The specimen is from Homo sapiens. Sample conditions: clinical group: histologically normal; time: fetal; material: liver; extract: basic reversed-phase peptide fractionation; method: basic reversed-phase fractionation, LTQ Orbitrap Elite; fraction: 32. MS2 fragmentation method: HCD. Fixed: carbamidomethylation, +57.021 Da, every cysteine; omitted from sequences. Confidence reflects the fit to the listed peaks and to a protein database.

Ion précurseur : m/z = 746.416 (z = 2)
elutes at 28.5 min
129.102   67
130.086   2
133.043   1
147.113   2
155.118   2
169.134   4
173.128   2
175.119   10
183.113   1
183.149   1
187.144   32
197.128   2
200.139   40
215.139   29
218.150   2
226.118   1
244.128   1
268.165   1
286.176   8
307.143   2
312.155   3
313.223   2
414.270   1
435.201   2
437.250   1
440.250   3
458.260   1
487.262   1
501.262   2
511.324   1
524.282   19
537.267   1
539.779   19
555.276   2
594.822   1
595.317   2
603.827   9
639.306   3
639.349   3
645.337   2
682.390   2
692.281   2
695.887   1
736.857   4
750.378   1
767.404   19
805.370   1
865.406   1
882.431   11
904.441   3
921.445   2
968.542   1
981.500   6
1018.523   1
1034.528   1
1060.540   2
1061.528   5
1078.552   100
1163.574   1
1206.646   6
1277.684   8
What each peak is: {"y1": 175.119, "y3": 437.250, "y4": 524.282, "y5": 639.306, "y6": 767.404, "y7": 882.431, "y8": 981.500, "y9": 1078.552, "y9^2": 539.779, "y10": 1206.646, "y10^2": 603.827, "y11": 1277.684, "y11^2": 639.349, "y12^2": 695.887, "b2": 215.139, "b3": 286.176, "b4": 414.270, "b5": 511.324, "b9": 968.542, "y6-NH3": 750.378, "y7-NH3": 865.406, "y9-H2O": 1060.540, "y9-NH3": 1061.528, "y10-H2O^2": 594.822, "y10-NH3^2": 595.317, "b2-H2O": 197.128, "b3-H2O": 268.165, "a2": 187.144, "int(AK)": 200.139, "int(DK)": 244.128, "int(PVD)": 312.155, "int(LAK)": 313.223, "int(KPVD)": 440.250, "int(PVDKD)": 555.276}
Best candidate: TLAKPVDKDSYVR
Match confidence: confident
Elemental formula: C66H110N18O21; Theoretical neutral mass: 1490.8093 Da; Matched intensity: 75%; Protein's organism: Homo sapiens; Order not shown by the fragments: Y11-V12